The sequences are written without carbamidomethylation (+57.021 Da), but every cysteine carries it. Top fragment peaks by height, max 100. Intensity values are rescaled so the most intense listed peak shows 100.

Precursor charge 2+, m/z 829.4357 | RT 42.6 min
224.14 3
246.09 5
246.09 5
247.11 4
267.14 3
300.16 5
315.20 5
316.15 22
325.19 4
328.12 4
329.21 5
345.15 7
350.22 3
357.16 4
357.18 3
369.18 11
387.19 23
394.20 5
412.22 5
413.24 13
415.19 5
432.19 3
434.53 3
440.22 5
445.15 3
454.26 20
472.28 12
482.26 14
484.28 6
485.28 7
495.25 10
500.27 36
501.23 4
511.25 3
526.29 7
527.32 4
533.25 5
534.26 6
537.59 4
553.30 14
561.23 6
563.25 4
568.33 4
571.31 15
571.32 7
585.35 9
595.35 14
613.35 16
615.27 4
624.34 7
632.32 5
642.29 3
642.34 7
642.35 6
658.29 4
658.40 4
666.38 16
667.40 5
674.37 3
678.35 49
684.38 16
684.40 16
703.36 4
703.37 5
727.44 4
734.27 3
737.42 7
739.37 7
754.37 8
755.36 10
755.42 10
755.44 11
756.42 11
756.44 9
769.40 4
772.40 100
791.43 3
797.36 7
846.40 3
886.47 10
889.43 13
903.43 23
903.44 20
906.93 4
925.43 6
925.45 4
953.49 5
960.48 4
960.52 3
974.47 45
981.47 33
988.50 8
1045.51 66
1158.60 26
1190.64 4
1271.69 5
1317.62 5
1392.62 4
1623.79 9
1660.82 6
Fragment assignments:
y7 772.40
y8 +M 903.44
y9 +A 974.47
y10 +A 1045.51
y11 +L 1158.60
y12 +L 1271.69
b3 +SLD 316.15
b4 +A 387.19
b5 +L 500.27
b6 +L 613.35
b7 +A 684.40
b8 +A 755.42
b9 +M 886.47
y3-NH3 415.19
y7-NH3 755.36
b4-H2O 369.18
b5-H2O 482.26
b6-H2O 595.35
b7-H2O 666.38
b8-H2O 737.42
a5 472.28
a8 727.44
internal LDA 300.16
internal LDAL 413.24
Top hit: SLDALLAAMPSGVQER
Estimated probability: 90%
Mods: none
Molecular formula: C70H120N20O24S
Calculated monoisotopic mass: 1656.8505 Da
Precursor mass error: +3.8 ppm
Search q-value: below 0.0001
Protein: NADH-ubiquinone oxidoreductase (CCNA_02993, A0A0H3CBZ3)
Residues whose order the peaks leave open: S1-D3, P10-R16

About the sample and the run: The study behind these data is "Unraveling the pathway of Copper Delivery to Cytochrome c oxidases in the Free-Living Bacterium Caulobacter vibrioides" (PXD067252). The sample was taken from Caulobacter vibrioides NA1000. Sample details: strain: NA1000; material: whole cells. The protein sample was treated with trypsin for digestion. Instrument | timsTOF Pro.